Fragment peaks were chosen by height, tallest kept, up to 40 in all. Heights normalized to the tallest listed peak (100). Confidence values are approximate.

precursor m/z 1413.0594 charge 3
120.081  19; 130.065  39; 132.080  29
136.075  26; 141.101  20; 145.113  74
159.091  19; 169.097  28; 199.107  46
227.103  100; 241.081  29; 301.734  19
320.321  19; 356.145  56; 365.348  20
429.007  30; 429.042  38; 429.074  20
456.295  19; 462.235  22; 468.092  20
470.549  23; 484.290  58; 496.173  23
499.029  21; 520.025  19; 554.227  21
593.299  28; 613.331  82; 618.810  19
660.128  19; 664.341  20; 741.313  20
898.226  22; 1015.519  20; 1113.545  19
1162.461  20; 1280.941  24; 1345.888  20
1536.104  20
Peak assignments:
y5 593.30
y6 +A 664.34
b3 +[+144.1021]-LPE 484.29
b4 +E 613.33
a3 456.30
PEE internal 356.15
immonium Y 136.08
immonium W 159.09
Sequence: [+144.1021]-LPEEWSQWLGGSSWPGYVRPLPPAAIESPAVAAPAYSR 0.60; anything else 0.40
Measured neutral mass: 4236.156 Da

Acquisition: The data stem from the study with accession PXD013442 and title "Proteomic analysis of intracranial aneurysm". Sample: Homo sapiens. Conditions of this sample: material: brain vessel tissue; groups in itraq mix: control and three intracranial aneurysm subgroups (pooled). Cleaved with trypsin. Precursors were fragmented using HCD; instrument: LTQ Orbitrap.